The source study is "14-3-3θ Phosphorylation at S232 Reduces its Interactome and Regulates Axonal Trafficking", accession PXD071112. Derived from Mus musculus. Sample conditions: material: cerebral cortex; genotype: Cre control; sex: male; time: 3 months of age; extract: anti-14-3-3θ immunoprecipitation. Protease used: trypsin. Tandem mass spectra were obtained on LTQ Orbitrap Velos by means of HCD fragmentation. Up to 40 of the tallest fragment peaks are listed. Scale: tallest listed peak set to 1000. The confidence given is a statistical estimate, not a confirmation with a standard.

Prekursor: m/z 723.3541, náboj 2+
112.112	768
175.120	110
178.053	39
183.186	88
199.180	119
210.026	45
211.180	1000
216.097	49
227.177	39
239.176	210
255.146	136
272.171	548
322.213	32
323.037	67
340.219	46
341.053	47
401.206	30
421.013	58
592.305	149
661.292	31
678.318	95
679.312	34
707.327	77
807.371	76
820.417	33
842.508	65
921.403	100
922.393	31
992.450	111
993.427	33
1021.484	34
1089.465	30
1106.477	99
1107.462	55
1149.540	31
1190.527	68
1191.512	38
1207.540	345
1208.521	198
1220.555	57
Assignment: [Delta:H(2)C(2)]-VITNANENYEPR - 0.85 or something unlisted - 0.15
PTMs: an acetaldehyde adduct on the N-terminus
Calculated mass: 1444.6947 Da
Share of listed intensity explained: 59%
Bonds covered: 8 of 11
Precursor neutral mass: 1444.694 Da
Order not shown by the fragments: V1-I2, N8-E10
Fragment matches:
112.112	768 (unassigned)
175.120	110 (y1+)
178.053	39 (unassigned)
183.186	88 (unassigned)
199.180	119 (unassigned)
210.026	45 (unassigned)
211.180	1000 (a2+)
216.097	49 (int TN)
227.177	39 (unassigned)
239.176	210 (b2+)
255.146	136 (y2-NH3+)
272.171	548 (y2+)
322.213	32 (b3-H2O+)
323.037	67 (unassigned)
340.219	46 (b3+)
341.053	47 (unassigned)
401.206	30 (unassigned)
421.013	58 (unassigned)
592.305	149 (unassigned)
661.292	31 (y5-NH3+)
678.318	95 (y5+)
679.312	34 (unassigned)
707.327	77 (unassigned)
807.371	76 (y6+)
820.417	33 (unassigned)
842.508	65 (unassigned)
921.403	100 (y7+)
922.393	31 (unassigned)
992.450	111 (y8+)
993.427	33 (unassigned)
1021.484	34 (unassigned)
1089.465	30 (y9-NH3+)
1106.477	99 (y9+)
1107.462	55 (unassigned)
1149.540	31 (unassigned)
1190.527	68 (y10-NH3+)
1191.512	38 (unassigned)
1207.540	345 (y10+)
1208.521	198 (unassigned)
1220.555	57 (unassigned)